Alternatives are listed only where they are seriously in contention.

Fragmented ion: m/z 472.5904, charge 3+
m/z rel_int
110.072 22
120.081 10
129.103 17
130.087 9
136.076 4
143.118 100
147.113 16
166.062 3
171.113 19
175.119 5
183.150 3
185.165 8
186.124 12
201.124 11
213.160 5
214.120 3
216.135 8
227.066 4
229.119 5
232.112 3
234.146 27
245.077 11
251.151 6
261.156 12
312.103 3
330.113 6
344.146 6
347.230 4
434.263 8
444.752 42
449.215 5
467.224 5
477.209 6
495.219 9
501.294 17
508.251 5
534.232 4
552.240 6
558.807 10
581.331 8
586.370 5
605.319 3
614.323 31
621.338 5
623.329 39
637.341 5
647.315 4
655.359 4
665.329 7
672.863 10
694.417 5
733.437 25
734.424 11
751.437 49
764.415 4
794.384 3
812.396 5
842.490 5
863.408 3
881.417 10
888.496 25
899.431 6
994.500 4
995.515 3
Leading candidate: AVEDIHGLFSLSK
Certainty: 99%
Formula: C64H102N16O20
Monoisotopic mass: 1414.7456 Da
Explained intensity: 73%
Bond coverage: 12 of 12
Taxon: Homo sapiens
Neutral mass: 1414.749 Da
Order not shown by the fragments: none
Identified fragments: 147.113: y1 | 234.146: y2 | 347.230: y3 | 434.263: y4 | 581.331: y5 | 694.417: y6 | 751.437: y7 | 888.496: y8 | 444.752: y8++ | 501.294: y9++ | 558.807: y10++ | 623.329: y11++ | 672.863: y12++ | 171.113: b2 | 665.329: b6 | 129.103: y1-H2O | 130.087: y1-NH3 | 216.135: y2-H2O | 614.323: y11-H2O++ | 647.315: b6-H2O | 143.118: a2 | 201.124: int SL | 227.066: int ED-H2O | 229.119: int VE | 245.077: int ED | 251.151: int IH | 344.146: int VED | 495.219: int EDIH | 110.072: Imm-H | 120.081: Imm-F

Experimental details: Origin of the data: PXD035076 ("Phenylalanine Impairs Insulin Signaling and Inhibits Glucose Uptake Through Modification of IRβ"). Sample source (organism): Homo sapiens. The protein sample was treated with trypsin for digestion. The instrument was Orbitrap Fusion Lumos, and the fragmentation method was HCD.